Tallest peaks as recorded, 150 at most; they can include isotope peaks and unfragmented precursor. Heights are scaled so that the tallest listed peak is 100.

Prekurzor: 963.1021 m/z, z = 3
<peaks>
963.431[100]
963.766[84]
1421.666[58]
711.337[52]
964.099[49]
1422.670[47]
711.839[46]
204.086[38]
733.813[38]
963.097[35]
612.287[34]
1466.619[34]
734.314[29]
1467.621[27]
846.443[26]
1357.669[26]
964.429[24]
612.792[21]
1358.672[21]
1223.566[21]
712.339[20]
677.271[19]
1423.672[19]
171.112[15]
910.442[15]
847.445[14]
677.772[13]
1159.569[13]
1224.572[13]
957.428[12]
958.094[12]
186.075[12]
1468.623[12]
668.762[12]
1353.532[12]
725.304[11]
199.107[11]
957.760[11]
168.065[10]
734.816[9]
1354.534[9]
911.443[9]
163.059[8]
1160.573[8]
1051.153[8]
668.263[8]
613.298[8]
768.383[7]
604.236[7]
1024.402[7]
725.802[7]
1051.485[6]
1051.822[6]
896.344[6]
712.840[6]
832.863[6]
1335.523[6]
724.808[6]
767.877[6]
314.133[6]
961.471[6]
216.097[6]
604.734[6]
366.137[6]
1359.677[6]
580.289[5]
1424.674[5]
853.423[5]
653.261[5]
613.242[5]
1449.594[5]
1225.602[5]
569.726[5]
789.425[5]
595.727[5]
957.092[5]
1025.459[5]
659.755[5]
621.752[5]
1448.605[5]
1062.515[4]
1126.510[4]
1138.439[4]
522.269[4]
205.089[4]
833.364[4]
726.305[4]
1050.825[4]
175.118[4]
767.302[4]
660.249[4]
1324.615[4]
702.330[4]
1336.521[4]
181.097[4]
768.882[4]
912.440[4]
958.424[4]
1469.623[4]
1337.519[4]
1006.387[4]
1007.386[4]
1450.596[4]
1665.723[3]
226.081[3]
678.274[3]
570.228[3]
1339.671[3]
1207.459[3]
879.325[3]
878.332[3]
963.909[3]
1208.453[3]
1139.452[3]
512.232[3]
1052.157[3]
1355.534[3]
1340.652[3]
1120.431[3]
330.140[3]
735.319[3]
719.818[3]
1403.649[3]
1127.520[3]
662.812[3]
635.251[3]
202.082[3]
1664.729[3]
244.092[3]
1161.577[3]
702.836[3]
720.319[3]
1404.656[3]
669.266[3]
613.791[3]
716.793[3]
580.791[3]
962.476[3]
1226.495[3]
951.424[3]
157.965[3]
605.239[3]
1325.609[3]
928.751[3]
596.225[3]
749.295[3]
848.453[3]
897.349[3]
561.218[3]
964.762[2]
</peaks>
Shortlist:
1) ENNSAHNEQNSQIPTPTDGPSFTVM[+15.9949]R, very high, 99%
PTMs: oxidation on M25
Formula: C118H183N37O46S
Error: +0.2 ppm
Neutral mass: 2886.284 Da
Order not shown by the fragments: E1-N2, N3-H6, P20-F22, T23-M25
Fragment assignments:
175.118	y(1)
522.269	y(4)
853.423	y(7)
910.442	y(8)
1025.459	y(9)
1126.510	y(10)
1223.566	y(11)
612.287	y(11)++
1324.615	y(12)
662.812	y(12)++
1421.666	y(13)
711.337	y(13)++
767.877	y(14)++
244.092	b(2)
653.261	b(6)
767.302	b(7)
896.344	b(8)
1024.402	b(9)
1138.439	b(10)
569.726	b(10)++
613.242	b(11)++
1353.532	b(12)
677.271	b(12)++
1466.619	b(13)
733.813	b(13)++
1664.729	b(15)
832.863	b(15)++
789.425	y(7)-CH4SO
846.443	y(8)-CH4SO
961.471	y(9)-CH4SO
1062.515	y(10)-CH4SO
1159.569	y(11)-CH4SO
580.289	y(11)-CH4SO++
1357.669	y(13)-CH4SO
1403.649	y(13)-H2O
702.330	y(13)-H2O++
226.081	b(2)-H2O
635.251	b(6)-H2O
749.295	b(7)-H2O
878.332	b(8)-H2O
879.325	b(8)-NH3
1006.387	b(9)-H2O
1120.431	b(10)-H2O
561.218	b(10)-NH3++
1207.459	b(11)-H2O
604.236	b(11)-H2O++
1335.523	b(12)-H2O
668.263	b(12)-H2O++
668.762	b(12)-NH3++
1448.605	b(13)-H2O
1449.594	b(13)-NH3
724.808	b(13)-H2O++
725.304	b(13)-NH3++
216.097	a(2)
330.140	a(3)
957.092	precursor-H2O+++
957.428	precursor-NH3+++
963.097	precursor+++
171.112	internal PT-CO
181.097	internal PT-H2O
199.107	internal PT
202.082	internal NS
314.133	internal PTD
512.232	internal PTPTD
570.228	b(10)++ isotope
580.791	y(11)-CH4SO++ isotope
604.734	b(11)-H2O++ isotope
605.239	b(11)-H2O++ 2nd isotope
612.792	y(11)++ isotope
613.298	y(11)++ 2nd isotope
669.266	b(12)-NH3++ isotope
677.772	b(12)++ isotope
678.274	b(12)++ 2nd isotope
702.836	y(13)-H2O++ isotope
711.839	y(13)++ isotope
712.339	y(13)++ 2nd isotope
712.840	y(13)++ 3rd isotope
725.802	b(13)-NH3++ isotope
726.305	b(13)-NH3++ 2nd isotope
734.314	b(13)++ isotope
734.816	b(13)++ 2nd isotope
735.319	b(13)++ 3rd isotope
768.383	y(14)++ isotope
768.882	y(14)++ 2nd isotope
833.364	b(15)++ isotope
847.445	y(8)-CH4SO isotope
848.453	y(8)-CH4SO 2nd isotope
897.349	b(8) isotope
911.443	y(8) isotope
912.440	y(8) 2nd isotope
957.760	precursor-NH3+++ isotope
958.094	precursor-NH3+++ 2nd isotope
958.424	precursor-NH3+++ 3rd isotope
962.476	y(9)-CH4SO isotope
963.431	precursor+++ isotope
963.766	precursor+++ 2nd isotope
964.099	precursor+++ 3rd isotope
1007.386	b(9)-H2O isotope
1127.520	y(10) isotope
1139.452	b(10) isotope
1160.573	y(11)-CH4SO isotope
1161.577	y(11)-CH4SO 2nd isotope
1208.453	b(11)-H2O isotope
1224.572	y(11) isotope
1325.609	y(12) isotope
1336.521	b(12)-H2O isotope
1337.519	b(12)-H2O 2nd isotope
1354.534	b(12) isotope
1355.534	b(12) 2nd isotope
1358.672	y(13)-CH4SO isotope
1359.677	y(13)-CH4SO 2nd isotope
1404.656	y(13)-H2O isotope
1422.670	y(13) isotope
1423.672	y(13) 2nd isotope
1424.674	y(13) 3rd isotope
1450.596	b(13)-NH3 isotope
1467.621	b(13) isotope
1468.623	b(13) 2nd isotope
1469.623	b(13) 3rd isotope
1665.723	b(15) isotope

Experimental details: Digestion enzyme: trypsin. Fragmentation used: HCD.